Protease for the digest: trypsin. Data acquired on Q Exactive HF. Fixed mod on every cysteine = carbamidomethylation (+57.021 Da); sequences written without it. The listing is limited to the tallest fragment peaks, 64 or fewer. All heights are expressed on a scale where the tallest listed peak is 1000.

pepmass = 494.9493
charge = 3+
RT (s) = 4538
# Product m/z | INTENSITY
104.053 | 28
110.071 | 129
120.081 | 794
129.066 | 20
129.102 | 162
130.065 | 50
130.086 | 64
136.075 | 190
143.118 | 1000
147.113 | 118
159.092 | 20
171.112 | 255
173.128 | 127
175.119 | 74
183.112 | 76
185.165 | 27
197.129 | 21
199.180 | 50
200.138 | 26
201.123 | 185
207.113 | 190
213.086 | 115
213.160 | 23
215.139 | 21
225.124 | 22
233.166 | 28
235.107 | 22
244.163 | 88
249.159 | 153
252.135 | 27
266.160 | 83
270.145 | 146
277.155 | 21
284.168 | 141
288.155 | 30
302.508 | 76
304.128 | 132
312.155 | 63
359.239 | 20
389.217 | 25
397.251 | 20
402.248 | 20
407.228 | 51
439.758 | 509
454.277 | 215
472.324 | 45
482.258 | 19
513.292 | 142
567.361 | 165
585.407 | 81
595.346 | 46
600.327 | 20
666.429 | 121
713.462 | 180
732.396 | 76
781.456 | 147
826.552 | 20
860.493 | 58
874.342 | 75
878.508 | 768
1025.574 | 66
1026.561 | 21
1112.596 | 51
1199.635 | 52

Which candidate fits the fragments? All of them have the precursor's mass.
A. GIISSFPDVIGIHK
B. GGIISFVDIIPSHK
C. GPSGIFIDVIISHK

A, namely GIISSFPDVIGIHK. Looking at matched b and y ions, we get 14 for A, 2 for B and 2 for C.

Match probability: 99%
Explained peaks:
110.071	immonium H
120.081	immonium F
129.102	y1-H2O
130.086	y1-NH3
143.118	a2
147.113	y1
171.112	b2
173.128	IS-CO internal
183.112	IS-H2O internal
185.165	VI-CO internal
201.123	IS internal
207.113	SF-CO internal
213.086	PD internal
213.160	VI internal
235.107	SF internal
266.160	y2-H2O
270.145	ISS-H2O internal
284.168	y2
288.155	ISS internal
312.155	PDV internal
397.251	y3
439.758	y8^2
454.277	y4
482.258	PDVIG internal
513.292	y9^2
567.361	y5
595.346	PDVIGI internal
600.327	y11^2
666.429	y6
781.456	y7
860.493	y8-H2O
878.508	y8
1025.574	y9
1199.635	y11
Probably mixed in: YLQLLALR/2 at m/z 495.31, with y1 175.119, b2 277.155, y3 359.239, y4 472.324, y5 585.407, y6 713.462, y7 826.552